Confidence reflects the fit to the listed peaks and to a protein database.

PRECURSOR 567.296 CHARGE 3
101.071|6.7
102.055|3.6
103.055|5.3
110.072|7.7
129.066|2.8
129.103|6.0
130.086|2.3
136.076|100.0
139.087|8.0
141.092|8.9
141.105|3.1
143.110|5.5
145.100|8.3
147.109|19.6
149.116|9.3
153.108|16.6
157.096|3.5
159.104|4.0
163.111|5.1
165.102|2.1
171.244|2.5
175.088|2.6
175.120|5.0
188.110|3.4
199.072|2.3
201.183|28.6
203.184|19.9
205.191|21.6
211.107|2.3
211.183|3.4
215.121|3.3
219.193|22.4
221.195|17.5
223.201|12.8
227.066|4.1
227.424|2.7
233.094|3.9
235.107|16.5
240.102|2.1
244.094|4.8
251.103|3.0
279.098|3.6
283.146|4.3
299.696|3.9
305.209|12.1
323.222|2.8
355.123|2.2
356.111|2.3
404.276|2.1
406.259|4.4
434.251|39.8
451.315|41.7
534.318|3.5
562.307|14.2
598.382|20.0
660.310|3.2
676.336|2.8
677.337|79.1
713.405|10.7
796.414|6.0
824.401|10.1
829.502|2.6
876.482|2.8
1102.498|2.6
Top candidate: [+304.2054]-EQDFYDFK[+304.2054] - very strong
Elemental formula: C65[13C]14H114N16[15N]2O23 | Calculated monoisotopic mass: 1698.8715 Da | Share of listed intensity explained: 54% | Bond coverage: 7 of 7 | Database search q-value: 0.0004 | Source protein: Glutathione peroxidase (GPX7, A0A452G0M7) | Species: Capra hircus | Precursor neutral mass: 1698.866 Da
Interpreted peaks: 451.315 is y1 +K[+304.2054] | 598.382 is y2 +F | 299.696 is y2++ | 713.405 is y3 +D | 876.482 is y4 +Y | 434.251 is b1 +[+304.2054]-E | 562.307 is b2 +Q | 677.337 is b3 +D | 824.401 is b4 +F | 1102.498 is b6 +YD | 660.310 is b3-NH3 | 406.259 is a1 | 534.318 is a2 | 796.414 is a4 | 251.103 is int(YD-CO) | 279.098 is int(YD) | 101.071 is Q immonium | 102.055 is E immonium | 136.076 is Y immonium | 305.209 is intact tag

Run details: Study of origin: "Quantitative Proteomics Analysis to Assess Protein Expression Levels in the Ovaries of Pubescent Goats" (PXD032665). organism=Capra hircus. Sample conditions: strain: Anhui white goat; material: ovary; itraq mix: prepubertal and pubertal ovaries. The proteins underwent trypsin digestion. Note that the instrument was Q Exactive HF.